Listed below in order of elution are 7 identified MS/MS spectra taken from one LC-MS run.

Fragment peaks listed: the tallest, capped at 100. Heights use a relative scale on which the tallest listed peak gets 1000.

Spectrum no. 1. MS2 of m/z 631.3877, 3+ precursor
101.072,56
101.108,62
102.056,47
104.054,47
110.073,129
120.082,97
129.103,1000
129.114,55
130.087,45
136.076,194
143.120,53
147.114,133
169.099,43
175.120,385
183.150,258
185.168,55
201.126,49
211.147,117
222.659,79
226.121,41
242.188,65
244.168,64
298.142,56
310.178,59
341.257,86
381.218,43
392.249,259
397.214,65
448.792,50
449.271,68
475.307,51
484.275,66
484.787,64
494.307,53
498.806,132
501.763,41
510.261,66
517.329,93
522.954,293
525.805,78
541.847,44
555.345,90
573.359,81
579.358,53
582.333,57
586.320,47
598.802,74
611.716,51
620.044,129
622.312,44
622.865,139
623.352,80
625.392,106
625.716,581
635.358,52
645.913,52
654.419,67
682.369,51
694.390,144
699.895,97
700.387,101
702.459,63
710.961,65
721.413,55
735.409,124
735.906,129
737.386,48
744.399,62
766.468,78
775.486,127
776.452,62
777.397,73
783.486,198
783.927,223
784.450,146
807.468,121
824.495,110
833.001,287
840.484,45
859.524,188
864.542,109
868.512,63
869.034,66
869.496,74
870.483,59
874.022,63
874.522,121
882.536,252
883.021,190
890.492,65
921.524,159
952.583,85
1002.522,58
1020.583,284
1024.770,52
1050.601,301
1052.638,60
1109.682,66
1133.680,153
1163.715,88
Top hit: KVDELGRVVLPIELRR
Estimated confidence: 99%
Matched intensity: 35%; Species: Acididesulfobacillus acetoxydans
Fragment matches: y1 at 175.120 | y3^2+ at 222.659 | y4 at 573.359 | y6 at 783.486 | y6^2+ at 392.249 | y7^2+ at 448.792 | y11^2+ at 654.419 | y12^2+ at 710.961 | y13^2+ at 775.486 | y13^3+ at 517.329 | y14^2+ at 833.001 | y15^2+ at 882.536 | b8^2+ at 449.271 | b9^2+ at 498.806 | b10 at 1109.682 | b10^2+ at 555.345 | b15^2+ at 859.524 | y6-NH3 at 766.468 | y11-NH3^2+ at 645.913 | y12-NH3^2+ at 702.459 | y14-NH3^2+ at 824.495 | y15-NH3^2+ at 874.022 | b2-NH3 at 211.147 | a1 at 101.108 | prec-H2O^3+ at 625.392 | prec-NH3^3+ at 625.716 | immonium E at 102.056 | immonium R at 129.114 | y15-NH3^2+ isotope at 874.522
Further peaks fit a co-eluting peptide: KLVNIAIEAYK, charge 2, m/z 631.38; its peaks: y1 at 147.114 | b2 at 242.188 | y2 at 310.178 | b3 at 341.257 | y3 at 381.218 | y4 at 510.261 | y7 at 807.468 | y9 at 1020.583

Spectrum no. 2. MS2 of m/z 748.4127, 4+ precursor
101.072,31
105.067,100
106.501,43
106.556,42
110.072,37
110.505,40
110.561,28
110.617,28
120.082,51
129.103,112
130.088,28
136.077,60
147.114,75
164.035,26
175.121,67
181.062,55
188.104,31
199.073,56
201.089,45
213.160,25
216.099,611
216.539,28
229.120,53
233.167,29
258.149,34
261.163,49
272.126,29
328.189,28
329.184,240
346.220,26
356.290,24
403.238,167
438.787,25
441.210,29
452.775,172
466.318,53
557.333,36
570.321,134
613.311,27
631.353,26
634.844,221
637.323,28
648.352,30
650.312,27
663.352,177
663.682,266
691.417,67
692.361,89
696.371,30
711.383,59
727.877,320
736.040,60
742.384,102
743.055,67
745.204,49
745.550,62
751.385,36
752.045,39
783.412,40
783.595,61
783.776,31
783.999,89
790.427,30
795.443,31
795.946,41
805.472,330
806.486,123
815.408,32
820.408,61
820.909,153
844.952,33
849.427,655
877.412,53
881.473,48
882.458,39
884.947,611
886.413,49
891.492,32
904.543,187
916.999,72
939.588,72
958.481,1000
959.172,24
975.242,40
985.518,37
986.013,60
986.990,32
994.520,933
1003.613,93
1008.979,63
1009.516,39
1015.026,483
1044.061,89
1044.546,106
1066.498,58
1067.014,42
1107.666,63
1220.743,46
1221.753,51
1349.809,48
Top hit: RPVLPGANVVPEGDELKRGDFLLGQGTR
Estimated confidence: 90%
Matched intensity: 29%; Species: Acididesulfobacillus acetoxydans
Fragment matches: y1 at 175.121 | y6 at 631.353 | y8 at 891.492 | y14^2+ at 795.443 | y16^2+ at 881.473 | y18^2+ at 994.520 | y18^3+ at 663.352 | y19^2+ at 1044.061 | y19^3+ at 696.371 | b4 at 466.318 | b7 at 691.417 | b7^2+ at 346.220 | b8 at 805.472 | b8^2+ at 403.238 | b9 at 904.543 | b9^2+ at 452.775 | b10 at 1003.613 | y18-H2O^2+ at 985.518 | y18-NH3^2+ at 986.013 | b14-H2O^2+ at 692.361 | immonium Q at 101.072 | immonium F at 120.082 | y18^3+ isotope at 663.682 | y14^2+ isotope at 795.946

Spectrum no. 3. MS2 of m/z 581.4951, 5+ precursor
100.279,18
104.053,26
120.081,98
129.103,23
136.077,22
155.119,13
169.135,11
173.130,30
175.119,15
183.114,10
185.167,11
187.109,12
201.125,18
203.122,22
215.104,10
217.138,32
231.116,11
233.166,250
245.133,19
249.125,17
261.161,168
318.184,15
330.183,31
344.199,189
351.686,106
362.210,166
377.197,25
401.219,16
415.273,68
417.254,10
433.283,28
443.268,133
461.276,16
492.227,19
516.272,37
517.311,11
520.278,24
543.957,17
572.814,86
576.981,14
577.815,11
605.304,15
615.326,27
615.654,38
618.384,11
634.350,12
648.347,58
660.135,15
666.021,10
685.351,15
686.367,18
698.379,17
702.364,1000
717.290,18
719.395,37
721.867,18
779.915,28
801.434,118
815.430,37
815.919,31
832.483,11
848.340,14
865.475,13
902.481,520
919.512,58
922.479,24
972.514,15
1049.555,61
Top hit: MVGGQEDMIVDVAYQLAQKKGGSHEGR
Estimated confidence: 90%
Matched intensity: 10%; Species: Acididesulfobacillus acetoxydans
Fragment matches: y1 at 175.119 | y11^2+ at 577.815 | y12^2+ at 634.350 | y13^2+ at 698.379 | y14^2+ at 779.915 | y14^3+ at 520.278 | y15^2+ at 815.430 | y15^3+ at 543.957 | y16^3+ at 576.981 | y17^2+ at 922.479 | y17^3+ at 615.326 | y18^3+ at 648.347 | b2 at 231.116 | b7 at 717.290 | b8 at 848.340 | a2 at 203.122 | immonium M at 104.053 | immonium Y at 136.077
Further peaks fit a co-eluting peptide: IFTVPLDMAR, charge 2, m/z 581.82; its peaks: b2 at 261.161 | b3 at 362.210 | y3 at 377.197 | b4 at 461.276 | y4 at 492.227 | y6 at 702.364 | y7 at 801.434 | y8 at 902.481 | y9 at 1049.555

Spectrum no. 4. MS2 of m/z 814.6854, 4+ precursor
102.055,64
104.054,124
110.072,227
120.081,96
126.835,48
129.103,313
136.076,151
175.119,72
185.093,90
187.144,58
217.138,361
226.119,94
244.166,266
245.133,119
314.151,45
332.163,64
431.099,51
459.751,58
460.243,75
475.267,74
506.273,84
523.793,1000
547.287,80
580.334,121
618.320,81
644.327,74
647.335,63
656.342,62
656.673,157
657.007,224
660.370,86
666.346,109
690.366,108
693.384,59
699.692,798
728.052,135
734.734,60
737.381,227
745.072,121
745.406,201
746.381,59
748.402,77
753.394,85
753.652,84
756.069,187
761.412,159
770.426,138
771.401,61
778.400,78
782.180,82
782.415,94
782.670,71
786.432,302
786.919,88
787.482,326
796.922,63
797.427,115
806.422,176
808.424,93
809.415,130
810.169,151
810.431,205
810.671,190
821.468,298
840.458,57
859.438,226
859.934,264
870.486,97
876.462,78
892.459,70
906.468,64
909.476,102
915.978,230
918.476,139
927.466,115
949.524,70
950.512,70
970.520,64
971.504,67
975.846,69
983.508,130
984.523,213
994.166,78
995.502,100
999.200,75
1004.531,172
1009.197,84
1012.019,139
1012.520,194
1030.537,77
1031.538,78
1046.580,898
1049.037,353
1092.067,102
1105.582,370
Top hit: MLSSLDKQMLERVADLHEIPQGAYNIRK
Estimated confidence: 90%
Matched intensity: 56%; Species: Acididesulfobacillus acetoxydans
Fragment matches: y7 at 821.468 | y8 at 949.524 | y8^2+ at 475.267 | y9 at 1046.580 | y9^2+ at 523.793 | y10^2+ at 580.334 | y22^3+ at 870.486 | y26^3+ at 1004.531 | y26^4+ at 753.652 | b2 at 245.133 | b3 at 332.163 | b15^2+ at 859.438 | b16^2+ at 915.978 | b17^2+ at 984.523 | b17^3+ at 656.673 | b18^2+ at 1049.037 | b18^3+ at 699.692 | b19^2+ at 1105.582 | b19^3+ at 737.381 | b24^3+ at 909.476 | y1-H2O at 129.103 | y13-NH3^2+ at 761.412 | b3-H2O at 314.151 | a2 at 217.138 | prec-H2O^4+ at 810.169 | prec-NH3^4+ at 810.431 | int(PQ) at 226.119 | immonium E at 102.055 | immonium M at 104.054 | immonium H at 110.072 | immonium Y at 136.076 | b17^3+ isotope at 657.007 | b15^2+ isotope at 859.934

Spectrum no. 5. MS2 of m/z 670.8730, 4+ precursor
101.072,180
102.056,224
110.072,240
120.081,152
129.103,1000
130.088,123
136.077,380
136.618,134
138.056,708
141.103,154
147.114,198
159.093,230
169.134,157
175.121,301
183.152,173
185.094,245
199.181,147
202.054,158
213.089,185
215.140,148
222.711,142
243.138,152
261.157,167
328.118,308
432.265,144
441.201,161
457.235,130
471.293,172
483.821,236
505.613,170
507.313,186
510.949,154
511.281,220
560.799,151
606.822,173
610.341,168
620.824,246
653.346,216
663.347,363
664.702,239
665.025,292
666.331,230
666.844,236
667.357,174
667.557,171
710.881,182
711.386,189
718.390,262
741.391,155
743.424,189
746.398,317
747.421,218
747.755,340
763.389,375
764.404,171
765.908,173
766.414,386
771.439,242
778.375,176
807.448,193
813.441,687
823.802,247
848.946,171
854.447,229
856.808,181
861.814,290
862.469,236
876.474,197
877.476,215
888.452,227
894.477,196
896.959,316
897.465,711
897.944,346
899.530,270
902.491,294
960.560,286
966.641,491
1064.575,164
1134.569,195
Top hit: PDDIIYGRNPVWEILKDGKPLNK
Estimated confidence: 99%
Matched intensity: 28%; Species: Acididesulfobacillus acetoxydans
Fragment matches: y1 at 147.114 | y2 at 261.157 | y4 at 471.293 | y7 at 771.439 | y8 at 899.530 | y19^3+ at 747.421 | y22^3+ at 861.814 | b2 at 213.089 | b3 at 328.118 | b4 at 441.201 | b11^2+ at 620.824 | b13^2+ at 778.375 | b21^3+ at 807.448 | y1-H2O at 129.103 | y1-NH3 at 130.088 | b8-NH3^2+ at 457.235 | a2 at 185.094 | immonium E at 102.056 | immonium Y at 136.077 | immonium W at 159.093 | y19^3+ isotope at 747.755

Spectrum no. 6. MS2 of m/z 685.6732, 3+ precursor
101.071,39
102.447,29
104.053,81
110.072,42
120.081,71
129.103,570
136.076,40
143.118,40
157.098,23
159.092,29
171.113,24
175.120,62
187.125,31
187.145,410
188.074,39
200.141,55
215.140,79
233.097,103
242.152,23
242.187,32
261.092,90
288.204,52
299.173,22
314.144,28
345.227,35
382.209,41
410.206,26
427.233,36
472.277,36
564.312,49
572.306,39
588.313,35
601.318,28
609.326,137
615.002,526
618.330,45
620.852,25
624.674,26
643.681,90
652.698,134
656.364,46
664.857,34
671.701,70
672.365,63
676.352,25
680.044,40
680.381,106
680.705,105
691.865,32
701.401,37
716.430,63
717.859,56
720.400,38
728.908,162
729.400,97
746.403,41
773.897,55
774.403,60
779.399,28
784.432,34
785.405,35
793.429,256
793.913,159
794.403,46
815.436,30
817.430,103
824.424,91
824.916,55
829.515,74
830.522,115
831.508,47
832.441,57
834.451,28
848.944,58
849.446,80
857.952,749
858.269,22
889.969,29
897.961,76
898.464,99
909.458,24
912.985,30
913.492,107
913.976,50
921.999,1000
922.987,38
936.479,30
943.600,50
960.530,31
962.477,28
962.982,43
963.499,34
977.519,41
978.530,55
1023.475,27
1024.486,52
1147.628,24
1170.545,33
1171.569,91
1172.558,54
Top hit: MEFTLSEEQKMLQDAVR
Estimated confidence: 90%
Matched intensity: 15%; Species: Acididesulfobacillus acetoxydans
Fragment matches: y1 at 175.120 | y3 at 345.227 | y5 at 588.313 | y6 at 701.401 | y7 at 832.441 | y8 at 960.530 | y10^2+ at 609.326 | y13^2+ at 773.897 | y14^2+ at 824.424 | y15^2+ at 897.961 | y16^2+ at 962.477 | b2 at 261.092 | y14-H2O^2+ at 815.436 | a2 at 233.097 | immonium Q at 101.071 | immonium M at 104.053 | immonium F at 120.081 | y13^2+ isotope at 774.403 | y15^2+ isotope at 898.464 | y16^2+ isotope at 962.982
Further peaks fit a co-eluting peptide: LGANAILGVSLAAAK, charge 2, m/z 684.92; its peaks: b2 at 171.113 | b3 at 242.152 | b5 at 427.233 | y8 at 716.430 | y9 at 829.515

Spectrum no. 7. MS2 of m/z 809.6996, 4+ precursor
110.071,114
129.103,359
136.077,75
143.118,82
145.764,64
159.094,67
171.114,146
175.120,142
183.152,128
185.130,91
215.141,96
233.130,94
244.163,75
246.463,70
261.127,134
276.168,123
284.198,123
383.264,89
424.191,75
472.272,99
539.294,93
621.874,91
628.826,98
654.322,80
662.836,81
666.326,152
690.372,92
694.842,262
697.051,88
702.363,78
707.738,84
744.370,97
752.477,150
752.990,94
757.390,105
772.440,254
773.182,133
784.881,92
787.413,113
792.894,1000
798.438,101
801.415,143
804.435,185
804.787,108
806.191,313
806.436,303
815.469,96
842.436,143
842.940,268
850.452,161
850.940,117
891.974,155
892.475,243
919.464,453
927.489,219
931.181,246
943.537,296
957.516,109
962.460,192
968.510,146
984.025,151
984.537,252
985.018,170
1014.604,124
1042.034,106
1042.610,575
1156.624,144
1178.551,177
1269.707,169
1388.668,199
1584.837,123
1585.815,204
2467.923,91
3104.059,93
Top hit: LTKLAAETGVDGILAVVPYYNKPSQDGLFR
Estimated confidence: 90%
Matched intensity: 33%; Species: Acididesulfobacillus acetoxydans
Fragment matches: y1 at 175.120 | y8 at 919.464 | y11^2+ at 662.836 | y12^2+ at 744.370 | y13^2+ at 792.894 | y14^2+ at 842.436 | y15^2+ at 891.974 | y16^2+ at 927.489 | y17^2+ at 984.025 | b2 at 215.141 | b12 at 1156.624 | b13 at 1269.707 | y11-NH3^2+ at 654.322 | int(GIL) at 284.198 | int(LAVV) at 383.264 | int(PYY) at 424.191 | int(PYYNK) at 666.326 | immonium Y at 136.077 | y14^2+ isotope at 842.940 | y15^2+ isotope at 892.475

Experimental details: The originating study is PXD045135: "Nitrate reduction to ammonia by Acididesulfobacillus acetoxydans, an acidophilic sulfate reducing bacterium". The specimen is from Acididesulfobacillus acetoxydans. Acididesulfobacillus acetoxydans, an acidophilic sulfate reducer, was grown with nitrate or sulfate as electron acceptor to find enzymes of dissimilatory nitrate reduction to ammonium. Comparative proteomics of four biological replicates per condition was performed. Conditions of this sample: strain: DSM 29876; material: cells; medium: anoxic basal medium with glycerol and yeast extract; time: mid-exponential phase; treatment: sulfate as electron acceptor (20 mM sulfate). Proteolytic enzyme: trypsin. Recorded with HCD fragmentation (instrument: Orbitrap Exploris 480).